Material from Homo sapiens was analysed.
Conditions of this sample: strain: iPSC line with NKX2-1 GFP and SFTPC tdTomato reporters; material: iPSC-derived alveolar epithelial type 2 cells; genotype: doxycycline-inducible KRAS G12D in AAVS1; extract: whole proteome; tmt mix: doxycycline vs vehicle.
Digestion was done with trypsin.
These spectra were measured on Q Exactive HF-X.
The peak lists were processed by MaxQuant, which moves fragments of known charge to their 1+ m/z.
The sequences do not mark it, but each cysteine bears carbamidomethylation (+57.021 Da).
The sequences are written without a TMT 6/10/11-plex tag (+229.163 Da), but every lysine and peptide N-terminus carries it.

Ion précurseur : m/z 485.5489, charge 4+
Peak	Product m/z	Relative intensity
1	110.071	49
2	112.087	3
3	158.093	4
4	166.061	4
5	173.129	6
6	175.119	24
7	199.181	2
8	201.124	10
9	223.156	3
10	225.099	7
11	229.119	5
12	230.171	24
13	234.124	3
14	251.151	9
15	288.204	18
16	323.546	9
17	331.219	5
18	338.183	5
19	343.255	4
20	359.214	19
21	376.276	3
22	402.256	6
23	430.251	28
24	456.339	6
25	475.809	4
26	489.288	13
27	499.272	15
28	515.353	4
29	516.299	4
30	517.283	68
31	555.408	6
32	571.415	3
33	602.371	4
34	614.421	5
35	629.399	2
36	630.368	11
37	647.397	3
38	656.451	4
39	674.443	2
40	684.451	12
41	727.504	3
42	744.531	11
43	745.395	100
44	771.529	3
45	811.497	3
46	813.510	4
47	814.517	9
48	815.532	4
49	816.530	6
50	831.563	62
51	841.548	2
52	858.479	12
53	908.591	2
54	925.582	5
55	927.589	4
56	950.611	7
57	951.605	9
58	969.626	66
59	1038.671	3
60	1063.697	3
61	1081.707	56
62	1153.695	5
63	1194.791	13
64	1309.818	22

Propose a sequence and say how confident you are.
1. EASIDILHSIVKR (confident, 99%)

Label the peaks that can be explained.
y1 at 175.119, y4 at 744.531, y5 at 831.563, y6³⁺ at 323.546, y7 at 1081.707, y8 at 1194.791, y9 at 1309.818, b1 at 359.214, b2 at 430.251, b3 at 517.283, b4 at 630.368, b5 at 745.395, b6 at 858.479, y1-NH3 at 158.093, y2-NH3 at 515.353, y3-NH3 at 614.421, y4-NH3 at 727.504, y6-H2O at 950.611, y6-NH3 at 951.605, y6-H2O²⁺ at 475.809, y7-H2O at 1063.697, b3-H2O at 499.272, a1 at 331.219, a2 at 402.256, a3 at 489.288, a4 at 602.371, internal-SI-CO at 173.129, internal-SI at 201.124, internal-LH-CO at 223.156, internal-HS at 225.099, internal-ID at 229.119, internal-LH at 251.151, internal-LHS at 338.183, H immonium at 110.071, R-NH3 immonium at 112.087, cleaved tag at 230.171

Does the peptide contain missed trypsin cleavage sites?
No cut occurred after K12, so the count is 1.

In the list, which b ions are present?
b1, b2, b3, b4, b5 and b6.

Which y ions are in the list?
y1, y4, y5, y6, y7, y8 and y9.